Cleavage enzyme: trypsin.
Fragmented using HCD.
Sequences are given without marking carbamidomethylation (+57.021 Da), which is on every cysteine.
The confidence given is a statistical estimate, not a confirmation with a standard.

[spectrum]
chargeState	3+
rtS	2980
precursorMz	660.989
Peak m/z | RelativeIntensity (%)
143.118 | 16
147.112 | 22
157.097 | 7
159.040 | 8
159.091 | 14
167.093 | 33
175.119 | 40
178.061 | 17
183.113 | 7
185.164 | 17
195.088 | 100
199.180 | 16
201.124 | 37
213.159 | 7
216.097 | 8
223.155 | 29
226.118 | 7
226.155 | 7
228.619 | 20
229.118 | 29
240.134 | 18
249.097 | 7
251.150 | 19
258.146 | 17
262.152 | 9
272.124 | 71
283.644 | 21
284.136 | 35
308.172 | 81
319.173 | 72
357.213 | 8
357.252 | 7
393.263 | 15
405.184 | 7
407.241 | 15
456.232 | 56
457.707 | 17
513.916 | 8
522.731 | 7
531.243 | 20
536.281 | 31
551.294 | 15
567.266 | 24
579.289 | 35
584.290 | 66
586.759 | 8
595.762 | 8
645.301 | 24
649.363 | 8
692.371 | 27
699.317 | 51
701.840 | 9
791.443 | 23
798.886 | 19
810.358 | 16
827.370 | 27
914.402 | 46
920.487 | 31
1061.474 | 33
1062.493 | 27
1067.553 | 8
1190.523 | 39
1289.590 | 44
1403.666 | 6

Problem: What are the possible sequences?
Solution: (+43.01)-DLIGHIVEFSQDQHGSR 99%

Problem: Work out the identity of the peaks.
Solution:
159.040,b1
167.093,internal GH-CO
175.119,y1
185.164,internal IV-CO
195.088,internal GH
201.124,internal VE-CO
213.159,internal IV
216.097,internal SQ
223.155,internal HI-CO
228.619,y4²⁺
229.118,internal VE
251.150,internal HI
262.152,y2
272.124,b2
283.644,y5-H2O²⁺
284.136,y5-NH3²⁺
308.172,internal IGH
319.173,y3
357.213,a3
405.184,y7-H2O²⁺
407.241,internal GHIV
456.232,y4
457.707,y8²⁺
522.731,y9-NH3²⁺
531.243,y9²⁺
551.294,a5
567.266,y5-NH3
579.289,b5
584.290,y5
586.759,y10-H2O²⁺
595.762,y10²⁺
645.301,y11²⁺
692.371,b6
699.317,y6
701.840,y12²⁺
791.443,b7
798.886,y14²⁺
810.358,y7-NH3
827.370,y7
914.402,y8
920.487,b8
1061.474,y9
1067.553,b9
1190.523,y10
1289.590,y11

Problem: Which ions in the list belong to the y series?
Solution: y1, y2, y3, y4, y5, y6, y7, y8, y9, y10, y11, y12 and y14.

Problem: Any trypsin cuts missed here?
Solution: There are none.

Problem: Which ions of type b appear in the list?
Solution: b1, b2, b5, b6, b7, b8 and b9.